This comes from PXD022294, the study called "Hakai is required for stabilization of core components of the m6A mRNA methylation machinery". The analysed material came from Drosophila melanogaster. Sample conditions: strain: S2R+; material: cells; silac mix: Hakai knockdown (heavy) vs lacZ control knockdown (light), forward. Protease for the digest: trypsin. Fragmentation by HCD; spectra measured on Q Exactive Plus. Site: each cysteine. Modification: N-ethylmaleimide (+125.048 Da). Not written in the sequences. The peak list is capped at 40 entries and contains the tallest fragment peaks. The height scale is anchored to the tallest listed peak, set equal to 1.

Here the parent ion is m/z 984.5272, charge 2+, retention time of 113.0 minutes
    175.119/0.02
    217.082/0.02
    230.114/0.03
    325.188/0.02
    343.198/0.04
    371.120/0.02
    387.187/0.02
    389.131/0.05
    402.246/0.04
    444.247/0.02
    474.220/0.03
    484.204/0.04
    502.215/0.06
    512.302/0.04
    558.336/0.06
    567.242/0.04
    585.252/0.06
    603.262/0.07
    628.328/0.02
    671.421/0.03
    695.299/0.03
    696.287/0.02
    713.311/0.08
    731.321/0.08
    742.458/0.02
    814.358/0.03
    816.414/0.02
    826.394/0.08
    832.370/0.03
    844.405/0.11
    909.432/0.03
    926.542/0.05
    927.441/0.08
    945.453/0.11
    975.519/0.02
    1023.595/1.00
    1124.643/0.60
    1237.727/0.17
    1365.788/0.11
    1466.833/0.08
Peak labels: y1 (175.119) | y3 (402.246) | y5 (558.336) | y6 (671.421) | y7 (742.458) | y9 (926.542) | y10 (1023.595) | y10++ (512.302) | y11 (1124.643) | y12 (1237.727) | y13 (1365.788) | y14 (1466.833) | b2 (217.082) | b4 (389.131) | b5 (502.215) | b6 (603.262) | b7 (731.321) | b8 (844.405) | b9 (945.453) | b4-H2O (371.120) | b5-H2O (484.204) | b6-H2O (585.252) | b7-H2O (713.311) | b8-H2O (826.394) | b9-H2O (927.441) | a5 (474.220) | a8 (816.414) | p-H2O++ (975.519) | TQ internal (230.114) | LTQ-H2O internal (325.188) | LTQ internal (343.198) | GDLT internal (387.187) | TQIT internal (444.247)
ID: SEGDLTQITPPSALGVQVR, secure, 99%
Mods: none
Elemental formula: C84H142N24O30
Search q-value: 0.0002
Neutral mass: 1967.040 Da